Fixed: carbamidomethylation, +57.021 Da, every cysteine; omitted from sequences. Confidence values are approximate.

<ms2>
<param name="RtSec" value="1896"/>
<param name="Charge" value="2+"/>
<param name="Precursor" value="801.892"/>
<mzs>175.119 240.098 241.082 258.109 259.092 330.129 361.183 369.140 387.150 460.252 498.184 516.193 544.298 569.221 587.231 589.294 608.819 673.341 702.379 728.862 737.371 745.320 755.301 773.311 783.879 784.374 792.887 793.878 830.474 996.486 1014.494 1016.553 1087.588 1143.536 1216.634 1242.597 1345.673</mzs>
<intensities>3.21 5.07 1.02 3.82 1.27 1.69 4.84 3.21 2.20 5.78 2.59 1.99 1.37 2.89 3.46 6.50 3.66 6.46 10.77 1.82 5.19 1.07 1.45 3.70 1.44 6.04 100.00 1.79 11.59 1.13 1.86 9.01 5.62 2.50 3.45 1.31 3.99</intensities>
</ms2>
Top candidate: EQEEAWKLEVGER (confidence 99%)
Modified residues: none | Calculated monoisotopic mass: 1601.7686 Da | Bond coverage: 11 of 12 | Precursor neutral mass: 1601.769 Da | Order not shown by the fragments: G11-E12
Annotated peaks:
parent-H2O^2	792.89
y7	830.47
y6	702.38
y8	1016.55
y5	589.29
y11^2	673.34
y4	460.25
y9	1087.59
y12^2	737.37
b2-H2O	240.10
y3	361.18
y11	1345.67
b2	258.11
b6	773.31
y10^2	608.82
b5	587.23
y10	1216.63
b3-H2O	369.14
y1	175.12
b5-H2O	569.22
b4-H2O	498.18
b9	1143.54
b3	387.15
b4	516.19
b8	1014.49
y12-NH3^2	728.86
EEA internal	330.13
b6-H2O	755.30
y9^2	544.30
b10	1242.60
EE internal	259.09
b8-H2O	996.49
a6	745.32
b2-NH3	241.08

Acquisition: Experimental condition: run type: standard. Fragmentation technique: HCD. No biological sample was used; the peptides were synthesised.